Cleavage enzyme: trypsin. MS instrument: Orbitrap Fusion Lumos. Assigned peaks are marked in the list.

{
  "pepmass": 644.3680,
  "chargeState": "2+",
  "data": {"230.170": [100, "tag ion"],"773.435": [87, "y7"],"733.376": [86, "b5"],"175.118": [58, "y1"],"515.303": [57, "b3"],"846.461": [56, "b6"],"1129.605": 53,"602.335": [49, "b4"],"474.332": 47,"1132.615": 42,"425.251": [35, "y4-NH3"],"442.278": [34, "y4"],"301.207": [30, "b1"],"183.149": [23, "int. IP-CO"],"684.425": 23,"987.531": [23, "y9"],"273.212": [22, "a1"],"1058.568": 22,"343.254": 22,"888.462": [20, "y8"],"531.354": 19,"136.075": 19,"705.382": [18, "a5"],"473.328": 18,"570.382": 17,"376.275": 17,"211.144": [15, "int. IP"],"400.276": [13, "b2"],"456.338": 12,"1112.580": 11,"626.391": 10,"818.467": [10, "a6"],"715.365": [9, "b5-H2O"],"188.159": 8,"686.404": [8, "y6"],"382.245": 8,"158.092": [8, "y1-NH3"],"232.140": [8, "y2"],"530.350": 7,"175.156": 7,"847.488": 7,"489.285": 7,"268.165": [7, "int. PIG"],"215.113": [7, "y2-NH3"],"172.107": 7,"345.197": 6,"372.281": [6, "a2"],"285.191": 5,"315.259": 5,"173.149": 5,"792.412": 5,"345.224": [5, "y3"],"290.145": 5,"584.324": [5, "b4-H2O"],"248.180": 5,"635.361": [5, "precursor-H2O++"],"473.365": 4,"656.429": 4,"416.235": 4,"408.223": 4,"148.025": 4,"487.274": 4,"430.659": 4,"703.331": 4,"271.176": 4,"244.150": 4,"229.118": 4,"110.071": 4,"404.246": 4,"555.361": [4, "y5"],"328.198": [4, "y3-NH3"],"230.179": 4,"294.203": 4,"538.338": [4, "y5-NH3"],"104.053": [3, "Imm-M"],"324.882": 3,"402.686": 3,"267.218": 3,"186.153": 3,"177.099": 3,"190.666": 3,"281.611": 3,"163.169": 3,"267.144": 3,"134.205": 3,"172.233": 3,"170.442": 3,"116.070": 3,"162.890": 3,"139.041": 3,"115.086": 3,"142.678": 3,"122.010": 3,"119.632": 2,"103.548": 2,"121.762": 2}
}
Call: (tmt)-AVDSMIPIGR - almost certain, 99%
PTMs: a TMT 6/10/11-plex tag on the N-terminus | Chemical formula: C53[13C]4H99N14[15N]O16S | Precursor error: -0.4 ppm | Bonds covered: 9 of 9 | Measured neutral mass: 1286.721 Da | Stretches of unproven order: none